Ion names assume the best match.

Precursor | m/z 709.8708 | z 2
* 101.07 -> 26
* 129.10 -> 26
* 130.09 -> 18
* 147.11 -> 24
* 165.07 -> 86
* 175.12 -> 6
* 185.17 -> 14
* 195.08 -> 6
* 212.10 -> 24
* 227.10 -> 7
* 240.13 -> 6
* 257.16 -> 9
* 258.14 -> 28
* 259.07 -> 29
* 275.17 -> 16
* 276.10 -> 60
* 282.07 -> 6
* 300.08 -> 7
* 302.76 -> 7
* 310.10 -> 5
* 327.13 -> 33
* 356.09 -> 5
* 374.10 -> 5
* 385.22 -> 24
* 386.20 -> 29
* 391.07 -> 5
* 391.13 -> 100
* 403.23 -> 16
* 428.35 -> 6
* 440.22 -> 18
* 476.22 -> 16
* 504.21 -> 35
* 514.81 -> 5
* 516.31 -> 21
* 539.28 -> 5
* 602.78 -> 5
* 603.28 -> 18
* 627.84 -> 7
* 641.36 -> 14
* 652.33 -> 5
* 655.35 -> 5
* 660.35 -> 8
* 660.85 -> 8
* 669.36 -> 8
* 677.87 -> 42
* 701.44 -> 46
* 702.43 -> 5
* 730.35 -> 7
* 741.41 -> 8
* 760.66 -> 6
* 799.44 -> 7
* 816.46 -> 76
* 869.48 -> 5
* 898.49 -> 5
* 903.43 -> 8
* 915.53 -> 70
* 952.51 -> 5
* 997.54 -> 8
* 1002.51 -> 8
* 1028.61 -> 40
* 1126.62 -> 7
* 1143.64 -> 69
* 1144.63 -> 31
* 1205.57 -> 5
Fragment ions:
imm(Q) 101.07
y(1)-H2O 129.10
y(1)-NH3 130.09
y(1) 147.11
b(2)-CH4SO 212.10
y(2)-H2O 257.16
y(2)-NH3 258.14
b(2)-NH3 259.07
y(2) 275.17
b(2) 276.10
b(3)-CH4SO 327.13
b(3)-NH3 374.10
y(3)-H2O 385.22
y(3)-NH3 386.20
b(3) 391.13
y(3) 403.23
b(4)-CH4SO 440.22
a(4) 476.22
b(4) 504.21
y(8)++ 514.81
y(4) 516.31
b(5)-CH4SO 539.28
b(5) 603.28
y(10)-NH3++ 627.84
p-CH4SO++ 677.87
y(5) 701.44
y(6)-NH3 799.44
y(6) 816.46
y(7)-NH3 898.49
b(7) 903.43
y(7) 915.53
b(8)-CH4SO 952.51
y(8) 1028.61
y(9)-NH3 1126.62
y(9) 1143.64
Proposed peptide: M(ox)QDLVDK(cam)LQQK
How sure: 75%
Competing matches: anything else - 25%
Neutral mass: 1417.727 Da

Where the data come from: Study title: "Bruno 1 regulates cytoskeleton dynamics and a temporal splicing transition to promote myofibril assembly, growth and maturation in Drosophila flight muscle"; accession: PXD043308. Species of origin: Drosophila melanogaster. The sample: material: flight muscle. Enzymatic digestion was performed using trypsin. Acquired on Q Exactive HF with HCD.